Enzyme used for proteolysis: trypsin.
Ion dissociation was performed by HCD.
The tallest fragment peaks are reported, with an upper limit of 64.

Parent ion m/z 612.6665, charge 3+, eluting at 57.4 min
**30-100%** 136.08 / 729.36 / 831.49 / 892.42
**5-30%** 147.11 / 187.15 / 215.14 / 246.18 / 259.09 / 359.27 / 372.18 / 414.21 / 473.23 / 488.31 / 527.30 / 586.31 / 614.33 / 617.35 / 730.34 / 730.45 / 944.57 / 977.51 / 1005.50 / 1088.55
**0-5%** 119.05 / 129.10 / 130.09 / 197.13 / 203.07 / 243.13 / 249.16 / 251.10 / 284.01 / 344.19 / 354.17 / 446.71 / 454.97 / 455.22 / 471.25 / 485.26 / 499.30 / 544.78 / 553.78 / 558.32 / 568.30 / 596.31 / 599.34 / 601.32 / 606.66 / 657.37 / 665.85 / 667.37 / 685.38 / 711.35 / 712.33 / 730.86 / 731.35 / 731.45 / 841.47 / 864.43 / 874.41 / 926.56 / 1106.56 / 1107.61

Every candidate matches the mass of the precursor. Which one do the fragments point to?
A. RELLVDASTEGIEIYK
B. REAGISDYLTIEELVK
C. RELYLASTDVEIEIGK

Chosen: B (REAGISDYLTIEELVK).

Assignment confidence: 0.99
Peak labels: y1-H2O (129.10); y1-NH3 (130.09); imm. Y (136.08); y1 (147.11); internal LT-CO (187.15); internal LT-H2O (197.13); internal SD (203.07); internal LT (215.14); internal IE (243.13); y2 (246.18); internal EE (259.09); internal TIE (344.19); internal IEE-H2O (354.17); y3 (359.27); internal IEE (372.18); b4 (414.21); b8++ (446.71); internal EELV (471.25); internal TIEE (473.23); internal IEEL (485.26); y4 (488.31); a5 (499.30); b5 (527.30); b10-H2O++ (544.78); b10++ (553.78); b6-H2O (596.31); y5-H2O (599.34); b11-H2O++ (601.32); precursor-H2O+++ (606.66); b6 (614.33); y5 (617.35); b7-H2O (711.35); b7-NH3 (712.33); b7 (729.36); y7 (831.49); a8 (864.43); b8-H2O (874.41); b8 (892.42); y8-H2O (926.56); y8 (944.57); a9 (977.51); b9 (1005.50); b10-H2O (1088.55); b10 (1106.56)